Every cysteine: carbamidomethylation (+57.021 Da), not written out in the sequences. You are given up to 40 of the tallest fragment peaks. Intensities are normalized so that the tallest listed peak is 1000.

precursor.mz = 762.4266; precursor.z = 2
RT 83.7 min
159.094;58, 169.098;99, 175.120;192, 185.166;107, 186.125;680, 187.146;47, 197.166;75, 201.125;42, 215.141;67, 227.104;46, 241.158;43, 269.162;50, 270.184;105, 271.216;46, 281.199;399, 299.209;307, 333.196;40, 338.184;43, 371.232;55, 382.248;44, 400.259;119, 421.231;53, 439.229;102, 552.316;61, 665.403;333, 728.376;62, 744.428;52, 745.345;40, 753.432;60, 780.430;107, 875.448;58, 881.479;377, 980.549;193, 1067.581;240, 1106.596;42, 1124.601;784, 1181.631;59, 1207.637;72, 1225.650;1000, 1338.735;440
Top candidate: GKLTGSVTDLITYR - secure
Modifications: none; Chemical formula: C67H114N18O22; Theoretical neutral mass: 1522.8355 Da; Cleavages seen: 12 of 13; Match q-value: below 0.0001; Order taken from the database: G1-K2
Assigned peaks: y1 175.12; y2 338.18; y3 439.23; y4 552.32; y5 665.40; y6 780.43; y7 881.48; y8 980.55; y9 1067.58; y10 1124.60; y11 1225.65; y12 1338.74; b2 186.13; b3 299.21; b4 400.26; b8 744.43; y10-H2O 1106.60; y11-H2O 1207.64; b2-NH3 169.10; b3-H2O 281.20; b4-H2O 382.25; b9-H2O++ 421.23; a3 271.22; precursor-H2O++ 753.43; int(LT-CO) 187.15; int(VT) 201.13; int(LT) 215.14

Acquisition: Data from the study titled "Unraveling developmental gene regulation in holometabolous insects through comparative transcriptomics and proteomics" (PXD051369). The sample material stems from Bombyx mori. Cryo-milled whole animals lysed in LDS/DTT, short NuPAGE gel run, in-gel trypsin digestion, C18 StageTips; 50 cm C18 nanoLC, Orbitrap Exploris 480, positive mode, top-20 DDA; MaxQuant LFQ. Experimental condition: material: whole animal; time: egg, freshly laid (white); stage: egg. Protease: trypsin. Tandem mass spectra were obtained on Orbitrap Exploris 480 by means of HCD fragmentation.